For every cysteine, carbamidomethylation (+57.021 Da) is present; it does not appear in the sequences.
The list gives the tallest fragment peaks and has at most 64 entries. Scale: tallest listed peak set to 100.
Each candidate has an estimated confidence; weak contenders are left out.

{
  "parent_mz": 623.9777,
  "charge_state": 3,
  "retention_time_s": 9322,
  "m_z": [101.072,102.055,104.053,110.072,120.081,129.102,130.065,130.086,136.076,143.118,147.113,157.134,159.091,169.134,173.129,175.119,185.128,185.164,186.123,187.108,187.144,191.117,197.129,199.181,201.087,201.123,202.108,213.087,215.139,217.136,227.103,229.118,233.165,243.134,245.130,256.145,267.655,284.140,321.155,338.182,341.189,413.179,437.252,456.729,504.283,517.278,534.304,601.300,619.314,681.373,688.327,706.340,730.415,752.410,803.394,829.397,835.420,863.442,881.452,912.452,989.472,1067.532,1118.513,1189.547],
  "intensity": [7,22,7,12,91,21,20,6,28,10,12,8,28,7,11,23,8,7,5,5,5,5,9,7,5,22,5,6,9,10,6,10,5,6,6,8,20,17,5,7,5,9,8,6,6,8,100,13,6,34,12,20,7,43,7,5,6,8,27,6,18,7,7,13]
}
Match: KFDLN[Deamidated]SPWEAFPVYR
Match confidence: confident, 99%
PTMs: deamidation on N5
Molecular formula: C90H124N20O24
Precursor mass error: +0.8 ppm
Source protein: NADH dehydrogenase [ubiquinone] iron-sulfur protein 3, mitochondrial (NDUFS3, O75489)
Location: 232-246
Protein's organism: Homo sapiens
Observed mass: 1868.911 Da
Peak assignments: 175.12 -> y(1), 338.18 -> y(2), 437.25 -> y(3), 534.30 -> y(4), 267.66 -> y(4)++, 681.37 -> y(5), 341.19 -> y(5)++, 752.41 -> y(6), 881.45 -> y(7), 1067.53 -> y(8), 504.28 -> b(4), 619.31 -> b(5), 706.34 -> b(6), 803.39 -> b(7), 989.47 -> b(8), 1118.51 -> b(9), 1189.55 -> b(10), 321.16 -> y(2)-NH3, 517.28 -> y(4)-NH3, 863.44 -> y(7)-H2O, 601.30 -> b(5)-H2O, 688.33 -> b(6)-H2O, 169.13 -> int. PV-CO, 197.13 -> int. PV, 201.09 -> int. EA, 201.12 -> int. DL-CO, 229.12 -> int. DL, 245.13 -> int. FP, 256.15 -> int. PW-CO, 284.14 -> int. PW, 102.06 -> E immonium, 120.08 -> F immonium, 136.08 -> Y immonium, 159.09 -> W immonium

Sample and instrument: The biological source of the sample is Homo sapiens. Conditions of this sample: material: prostate tissue, FFPE radical prostatectomy; extract: whole cell protein extract, FASP digest; method: super-SILAC spike-in, SAX fractionation, Q Exactive. Digestion of the proteins employed trypsin. Fragment ions were generated by HCD.